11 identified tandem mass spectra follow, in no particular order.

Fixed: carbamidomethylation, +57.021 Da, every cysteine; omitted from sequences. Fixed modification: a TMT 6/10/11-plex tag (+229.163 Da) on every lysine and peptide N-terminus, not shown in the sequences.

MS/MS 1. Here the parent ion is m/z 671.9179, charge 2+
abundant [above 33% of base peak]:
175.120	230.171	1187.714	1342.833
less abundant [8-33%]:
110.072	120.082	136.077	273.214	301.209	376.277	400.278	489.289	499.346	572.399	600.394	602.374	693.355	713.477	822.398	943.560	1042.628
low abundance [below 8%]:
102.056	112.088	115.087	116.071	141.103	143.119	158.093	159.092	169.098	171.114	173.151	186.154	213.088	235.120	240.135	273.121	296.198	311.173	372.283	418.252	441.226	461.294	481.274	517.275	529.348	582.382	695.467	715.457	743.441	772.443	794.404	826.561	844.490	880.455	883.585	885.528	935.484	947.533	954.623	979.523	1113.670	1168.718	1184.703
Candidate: AVVTLIGAVDR
How sure: secure, 99%
Not ruled out: none
Fragment ions:
- 1342.833: parent+
- 175.120: y1+
- 230.171: whole tag
- 301.209: b1+
- 400.278: b2+
- 713.477: b5+
- 600.394: b4+
- 572.399: a4+
- 273.214: a1+
- 943.560: y9+
- 499.346: b3+
- 1042.628: y10+
- 158.093: y1-NH3+
- 883.585: b7+
- 844.490: y8+
- 273.121: y2-NH3+
- 112.088: imm R-NH3
- 372.283: a2+
- 695.467: b5-H2O+
- 826.561: b6+
- 517.275: y5+
- 1168.718: b10+
- 954.623: b8+
- 743.441: y7+
- 582.382: b4-H2O+

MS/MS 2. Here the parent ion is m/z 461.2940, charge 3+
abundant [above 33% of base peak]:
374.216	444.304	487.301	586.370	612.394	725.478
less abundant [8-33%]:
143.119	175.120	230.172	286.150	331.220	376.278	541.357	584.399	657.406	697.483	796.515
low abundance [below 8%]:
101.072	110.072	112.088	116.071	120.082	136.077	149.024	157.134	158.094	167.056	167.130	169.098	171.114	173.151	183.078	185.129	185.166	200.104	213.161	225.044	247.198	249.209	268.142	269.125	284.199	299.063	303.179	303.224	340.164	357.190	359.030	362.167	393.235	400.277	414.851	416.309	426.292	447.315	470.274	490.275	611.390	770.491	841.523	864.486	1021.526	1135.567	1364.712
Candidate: TLPALAVLAQR
How sure: secure, 99%
Not ruled out: none
Fragment ions:
- 612.394: b4+
- 444.304: b2+
- 487.301: y4+
- 725.478: b5+
- 374.216: y3+
- 586.370: y5+
- 657.406: y6+
- 175.120: y1+
- 796.515: b6+
- 584.399: a4+
- 230.172: whole tag
- 331.220: b1+
- 286.150: y2-NH3+
- 541.357: b3+
- 143.119: internal AV-CO
- 697.483: a5+
- 770.491: y7+
- 200.104: internal AQ
- 357.190: y3-NH3+
- 303.179: y2+
- 416.309: a2+
- 185.129: internal AL
- 171.114: internal AV
- 185.166: internal VL-CO
- 157.134: internal AL-CO
- 158.094: y1-NH3+
- 284.199: internal LAV
- 303.224: a1+
- 470.274: y4-NH3+
- 112.088: imm R-NH3
- 213.161: internal VL
- 101.072: imm Q
- 169.098: internal PA
- 426.292: b2-H2O+
- 841.523: y8+

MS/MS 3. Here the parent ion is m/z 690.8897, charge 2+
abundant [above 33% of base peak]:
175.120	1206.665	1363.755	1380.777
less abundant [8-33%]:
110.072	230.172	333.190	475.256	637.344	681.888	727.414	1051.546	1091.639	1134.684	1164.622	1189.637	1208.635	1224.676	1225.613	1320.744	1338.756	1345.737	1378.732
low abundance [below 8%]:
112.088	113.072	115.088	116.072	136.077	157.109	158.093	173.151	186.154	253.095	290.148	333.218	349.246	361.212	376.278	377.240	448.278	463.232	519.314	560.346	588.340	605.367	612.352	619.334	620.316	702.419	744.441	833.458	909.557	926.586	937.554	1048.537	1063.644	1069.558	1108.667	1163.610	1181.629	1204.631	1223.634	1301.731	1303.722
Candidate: MNLRPLHDR
How sure: probable, 95%
Not ruled out: MNIRPLHDR (outside chance, 5%)
Leucine and isoleucine cannot be told apart here.
Fragment ions for the first candidate:
- 1380.777: parent+
- 175.120: y1+
- 1206.665: b8+
- 681.888: parent-H2O++
- 230.172: whole tag
- 110.072: imm H
- 1189.637: b8-NH3+
- 727.414: b4-NH3+
- 637.344: y5+
- 475.256: b2+
- 1091.639: b7+
- 158.093: y1-NH3+
- 1063.644: a7+
- 361.212: b1+
- 744.441: b4+
- 112.088: imm R-NH3
- 937.554: b6-NH3+
- 333.218: a1+
- 290.148: y2+
- 560.346: a3+
- 588.340: b3+
- 620.316: y5-NH3+
- 619.334: y5-H2O+
- 463.232: internal PLHD
- 157.109: y1-H2O+

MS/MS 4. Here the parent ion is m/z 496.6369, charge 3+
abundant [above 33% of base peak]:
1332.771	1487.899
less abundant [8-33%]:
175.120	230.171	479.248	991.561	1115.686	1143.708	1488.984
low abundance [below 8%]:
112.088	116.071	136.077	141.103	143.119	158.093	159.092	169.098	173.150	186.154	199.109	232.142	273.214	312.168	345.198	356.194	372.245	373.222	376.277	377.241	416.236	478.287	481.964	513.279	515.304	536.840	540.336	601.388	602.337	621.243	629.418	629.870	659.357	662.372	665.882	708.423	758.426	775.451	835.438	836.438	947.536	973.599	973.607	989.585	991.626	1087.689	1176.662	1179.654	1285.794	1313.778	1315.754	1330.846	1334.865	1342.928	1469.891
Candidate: DAVSGVKPTR
How sure: secure, 99%
Not ruled out: none
Fragment ions:
- 1487.899: parent+
- 230.171: whole tag
- 175.120: y1+
- 1115.686: b7+
- 1143.708: y9+
- 345.198: b1+
- 1087.689: a7+
- 416.236: b2+
- 356.194: y3-NH3+
- 659.357: b5+
- 112.088: imm R-NH3
- 158.093: y1-NH3+
- 373.222: y3+
- 515.304: b3+
- 973.599: y7+
- 1313.778: b9+
- 758.426: b6+
- 602.337: b4+
- 536.840: y8++
- 1285.794: a9+

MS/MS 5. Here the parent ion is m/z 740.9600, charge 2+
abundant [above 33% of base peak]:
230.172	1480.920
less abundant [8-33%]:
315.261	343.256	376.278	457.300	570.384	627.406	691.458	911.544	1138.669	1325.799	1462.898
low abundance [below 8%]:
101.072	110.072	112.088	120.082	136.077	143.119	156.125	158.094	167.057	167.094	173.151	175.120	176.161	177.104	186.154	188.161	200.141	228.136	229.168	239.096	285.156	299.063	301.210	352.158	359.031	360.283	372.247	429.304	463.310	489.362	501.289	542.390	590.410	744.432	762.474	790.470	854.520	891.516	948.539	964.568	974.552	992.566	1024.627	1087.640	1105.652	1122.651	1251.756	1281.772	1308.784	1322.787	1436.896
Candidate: LNLGYTTIK
How sure: secure, 99%
Not ruled out: none
Fragment ions:
- 1480.920: parent+
- 230.172: whole tag
- 376.278: y1+
- 457.300: b2+
- 343.256: b1+
- 911.544: y6+
- 315.261: a1+
- 627.406: b4+
- 691.458: y4+
- 570.384: b3+
- 1138.669: y8+
- 489.362: y2+
- 790.470: b5+
- 542.390: a3+
- 992.566: b7+
- 590.410: y3+
- 891.516: b6+
- 1105.652: b8+
- 854.520: y5+
- 136.077: imm Y
- 1024.627: y7+
- 762.474: a5+
- 974.552: b7-H2O+
- 429.304: a2+
- 1087.640: b8-H2O+
- 285.156: internal NLG
- 964.568: a7+

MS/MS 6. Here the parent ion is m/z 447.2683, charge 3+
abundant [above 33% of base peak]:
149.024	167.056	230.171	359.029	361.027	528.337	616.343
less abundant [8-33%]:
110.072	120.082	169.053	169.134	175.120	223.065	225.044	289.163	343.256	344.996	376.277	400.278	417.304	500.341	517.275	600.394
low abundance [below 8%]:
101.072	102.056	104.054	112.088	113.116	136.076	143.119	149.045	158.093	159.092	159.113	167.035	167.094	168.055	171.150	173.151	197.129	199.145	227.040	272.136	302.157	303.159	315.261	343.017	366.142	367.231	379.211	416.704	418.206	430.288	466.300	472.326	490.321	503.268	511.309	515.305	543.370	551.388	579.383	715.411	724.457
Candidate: LGQPVVVENR
How sure: probable, 95%
Not ruled out: none
Fragment ions:
- 528.337: b3+
- 616.343: y5+
- 230.171: whole tag
- 175.120: y1+
- 500.341: a3+
- 517.275: y4+
- 400.278: b2+
- 289.163: y2+
- 343.256: b1+
- 272.136: y2-NH3+
- 158.093: y1-NH3+
- 418.206: y3+
- 112.088: imm R-NH3
- 511.309: b3-NH3+
- 715.411: y6+
- 101.072: imm Q
- 315.261: a1+
- 102.056: imm E
- 724.457: b5+

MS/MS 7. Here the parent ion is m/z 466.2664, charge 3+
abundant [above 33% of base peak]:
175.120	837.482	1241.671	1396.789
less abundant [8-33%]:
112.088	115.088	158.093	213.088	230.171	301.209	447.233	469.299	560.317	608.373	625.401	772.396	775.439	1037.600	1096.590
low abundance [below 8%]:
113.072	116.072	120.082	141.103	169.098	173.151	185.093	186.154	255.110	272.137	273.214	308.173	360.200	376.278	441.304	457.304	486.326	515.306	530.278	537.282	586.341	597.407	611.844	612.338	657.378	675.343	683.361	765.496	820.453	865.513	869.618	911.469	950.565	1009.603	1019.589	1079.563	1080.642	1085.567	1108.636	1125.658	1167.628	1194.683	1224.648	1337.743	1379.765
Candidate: APARPDLSANR
How sure: secure, 99%
Not ruled out: none
Fragment ions:
- 1396.789: parent+
- 837.482: b6+
- 175.120: y1+
- 560.317: y5+
- 772.396: y7+
- 301.209: b1+
- 230.171: whole tag
- 112.088: imm R-NH3
- 625.401: b4+
- 1096.590: y10+
- 608.373: b4-NH3+
- 213.088: internal PD
- 447.233: y4+
- 158.093: y1-NH3+
- 1037.600: b8+
- 469.299: b3+
- 1080.642: a9+
- 675.343: y6+
- 273.214: a1+
- 1079.563: y10-NH3+
- 1108.636: b9+
- 272.137: y2-NH3+
- 1009.603: a8+
- 611.844: b10++
- 597.407: a4+
- 950.565: b7+
- 1019.589: b8-H2O+
- 820.453: b6-NH3+
- 169.098: internal PA
- 441.304: a3+
- 141.103: internal PA-CO
- 360.200: y3+
- 911.469: y8-NH3+
- 185.093: internal PD-CO
- 537.282: internal PARPD

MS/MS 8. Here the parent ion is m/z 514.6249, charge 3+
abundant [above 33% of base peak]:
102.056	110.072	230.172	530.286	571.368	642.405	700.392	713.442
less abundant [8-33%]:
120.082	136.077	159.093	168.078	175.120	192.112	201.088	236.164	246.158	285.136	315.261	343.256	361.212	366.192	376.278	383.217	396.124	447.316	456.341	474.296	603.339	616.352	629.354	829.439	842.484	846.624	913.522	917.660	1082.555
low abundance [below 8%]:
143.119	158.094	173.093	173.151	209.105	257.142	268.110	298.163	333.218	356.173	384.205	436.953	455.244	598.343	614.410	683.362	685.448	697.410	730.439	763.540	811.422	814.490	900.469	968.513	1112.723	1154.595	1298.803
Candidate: ILDAAEAVFHAR
How sure: secure, 99%
Not ruled out: none
Fragment ions:
- 571.368: b3+
- 642.405: b4+
- 530.286: y4+
- 713.442: b5+
- 110.072: imm H
- 700.392: y6+
- 102.056: imm E
- 230.172: whole tag
- 842.484: b6+
- 175.120: y1+
- 829.439: y7+
- 629.354: y5+
- 120.082: imm F
- 383.217: y3+
- 343.256: b1+
- 285.136: internal FH
- 246.158: y2+
- 192.112: y3++
- 913.522: b7+
- 456.341: b2+
- 366.192: y3-NH3+
- 315.261: a1+
- 201.088: internal AE
- 685.448: a5+
- 209.105: internal HA
- 814.490: a6+
- 173.093: internal AE-CO
- 811.422: y7-H2O+
- 158.094: y1-NH3+
- 614.410: a4+
- 900.469: y8+
- 257.142: internal FH-CO
- 384.205: internal VFH
- 356.173: internal FHA
- 455.244: internal AVFH
- 683.362: y6-NH3+

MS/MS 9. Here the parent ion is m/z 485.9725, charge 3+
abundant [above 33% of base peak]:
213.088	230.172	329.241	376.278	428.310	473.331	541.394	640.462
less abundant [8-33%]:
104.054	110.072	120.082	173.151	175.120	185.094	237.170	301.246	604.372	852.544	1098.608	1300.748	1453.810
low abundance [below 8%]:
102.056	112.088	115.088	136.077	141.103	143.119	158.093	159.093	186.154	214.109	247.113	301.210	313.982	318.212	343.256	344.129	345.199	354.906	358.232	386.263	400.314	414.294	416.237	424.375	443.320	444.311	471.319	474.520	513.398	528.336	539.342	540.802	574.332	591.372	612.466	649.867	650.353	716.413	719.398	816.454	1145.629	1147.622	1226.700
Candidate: VVIVPDMPK
How sure: secure, 99%
Not ruled out: none
Fragment ions:
- 473.331: y2+
- 541.394: b3+
- 428.310: b2+
- 376.278: y1+
- 230.172: whole tag
- 213.088: internal PD
- 640.462: b4+
- 329.241: b1+
- 237.170: y2++
- 104.054: imm M
- 852.544: b6+
- 604.372: y3+
- 185.094: internal PD-CO
- 301.246: a1+
- 719.398: y4+
- 513.398: a3+
- 816.454: y5+
- 400.314: a2+
- 612.466: a4+
- 344.129: internal PDM

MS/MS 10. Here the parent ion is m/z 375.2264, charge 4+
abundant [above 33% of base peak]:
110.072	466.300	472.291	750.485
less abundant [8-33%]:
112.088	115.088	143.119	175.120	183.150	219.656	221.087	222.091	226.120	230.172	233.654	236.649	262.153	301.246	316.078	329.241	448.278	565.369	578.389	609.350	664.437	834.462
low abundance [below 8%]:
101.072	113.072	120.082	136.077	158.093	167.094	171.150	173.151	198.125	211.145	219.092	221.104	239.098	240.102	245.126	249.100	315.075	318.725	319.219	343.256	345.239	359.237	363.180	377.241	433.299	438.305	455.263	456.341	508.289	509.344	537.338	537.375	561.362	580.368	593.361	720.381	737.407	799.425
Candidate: VHVVPQHPLSR
How sure: secure, 99%
Not ruled out: none
Fragment ions:
- 110.072: imm H
- 466.300: b2+
- 472.291: y4+
- 230.172: whole tag
- 329.241: b1+
- 565.369: b3+
- 609.350: y5+
- 112.088: imm R-NH3
- 664.437: b4+
- 175.120: y1+
- 233.654: b2++
- 236.649: y4++
- 301.246: a1+
- 262.153: y2+
- 834.462: y7+
- 226.120: internal PQ
- 183.150: internal PL-CO
- 537.375: a3+
- 438.305: a2+
- 198.125: internal PQ-CO
- 245.126: y2-NH3+
- 158.093: y1-NH3+
- 211.145: internal PL
- 363.180: internal PQH
- 101.072: imm Q
- 455.263: y4-NH3+
- 508.289: y9-NH3++
- 737.407: y6+
- 720.381: y6-NH3+

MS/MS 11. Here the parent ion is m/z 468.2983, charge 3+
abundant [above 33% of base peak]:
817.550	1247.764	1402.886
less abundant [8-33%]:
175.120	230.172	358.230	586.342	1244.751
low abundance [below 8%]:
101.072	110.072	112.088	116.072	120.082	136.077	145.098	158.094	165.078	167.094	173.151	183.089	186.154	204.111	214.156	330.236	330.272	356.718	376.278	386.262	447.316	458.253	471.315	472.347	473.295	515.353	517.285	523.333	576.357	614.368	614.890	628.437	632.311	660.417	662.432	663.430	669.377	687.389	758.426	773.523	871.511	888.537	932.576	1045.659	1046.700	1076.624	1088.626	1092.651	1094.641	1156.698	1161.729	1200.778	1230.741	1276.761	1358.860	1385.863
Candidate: QLDTAIKR
How sure: secure, 99%
Not ruled out: none
Fragment ions:
- 1402.886: parent+
- 817.550: y5+
- 586.342: b3+
- 230.172: whole tag
- 175.120: y1+
- 358.230: b1+
- 515.353: y2-NH3+
- 758.426: b5+
- 687.389: b4+
- 471.315: b2+
- 101.072: imm Q
- 112.088: imm R-NH3
- 628.437: y3-NH3+
- 330.236: a1+
- 523.333: y7++
- 614.890: b7++
- 158.094: y1-NH3+
- 1045.659: y7+
- 932.576: y6+
- 871.511: b6+
- 669.377: b4-H2O+

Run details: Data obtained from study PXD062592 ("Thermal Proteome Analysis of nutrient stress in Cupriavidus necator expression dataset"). The sample is from Cupriavidus necator H16. The protein sample was treated with trypsin for digestion. The mass spectrometer used for acquisition was Q Exactive. Note that fragments of known charge are reported as if singly charged.